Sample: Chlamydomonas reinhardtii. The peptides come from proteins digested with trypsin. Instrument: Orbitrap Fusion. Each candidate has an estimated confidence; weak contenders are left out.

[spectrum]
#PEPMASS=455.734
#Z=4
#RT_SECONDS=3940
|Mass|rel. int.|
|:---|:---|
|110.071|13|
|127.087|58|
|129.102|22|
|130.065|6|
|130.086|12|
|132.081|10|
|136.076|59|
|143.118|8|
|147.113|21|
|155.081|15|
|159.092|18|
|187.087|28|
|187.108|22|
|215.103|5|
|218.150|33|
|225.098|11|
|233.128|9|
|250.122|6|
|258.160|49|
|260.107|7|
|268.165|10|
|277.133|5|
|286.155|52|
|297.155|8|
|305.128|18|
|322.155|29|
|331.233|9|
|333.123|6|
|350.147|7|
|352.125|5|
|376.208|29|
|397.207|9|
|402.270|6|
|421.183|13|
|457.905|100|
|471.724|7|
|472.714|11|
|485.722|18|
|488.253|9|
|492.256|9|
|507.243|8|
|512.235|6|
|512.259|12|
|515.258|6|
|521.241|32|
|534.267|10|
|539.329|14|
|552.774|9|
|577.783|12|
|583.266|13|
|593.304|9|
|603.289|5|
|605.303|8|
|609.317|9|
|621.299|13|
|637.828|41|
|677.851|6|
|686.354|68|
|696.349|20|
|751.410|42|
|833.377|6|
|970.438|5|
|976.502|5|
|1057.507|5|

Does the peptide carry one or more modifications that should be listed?
No modification to report.

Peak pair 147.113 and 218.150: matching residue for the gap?
That is a gap of 71.037, so it matches alanine (A) (residue mass 71.037).

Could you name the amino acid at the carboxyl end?
Lysine, written K.

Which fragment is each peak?
147.11 → y1 +K
218.15 → y2 +A
331.23 → y3 +I
402.27 → y4 +A
539.33 → y5 +H
751.41 → y7 +PD
376.21 → y7²⁺
488.25 → y9²⁺ +SH
552.77 → y10²⁺ +E
609.32 → y11²⁺ +L
637.83 → y12²⁺ +G
686.35 → y13²⁺ +P
457.91 → y13³⁺
512.26 → y14³⁺ +Y
286.16 → b2 +VW
603.29 → b5 +YPG
129.10 → y1-H2O
130.09 → y1-NH3
258.16 → a2
127.09 → internal PG-CO
155.08 → internal PG
225.10 → internal SH
268.17 → internal PGL
322.16 → internal WY-CO
350.15 → internal WY
397.21 → internal PGLE
421.18 → internal PDHA
534.27 → internal PDHAI
605.30 → internal PDHAIA
621.30 → internal PGLESH
110.07 → immonium H
136.08 → immonium Y
159.09 → immonium W

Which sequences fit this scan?
VWYPGLESHPDHAIAK, probability 99%

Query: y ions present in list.
y1, y2, y3, y4, y5, y7, y9, y10, y11, y12, y13 and y14.

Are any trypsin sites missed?
Missed sites: 0.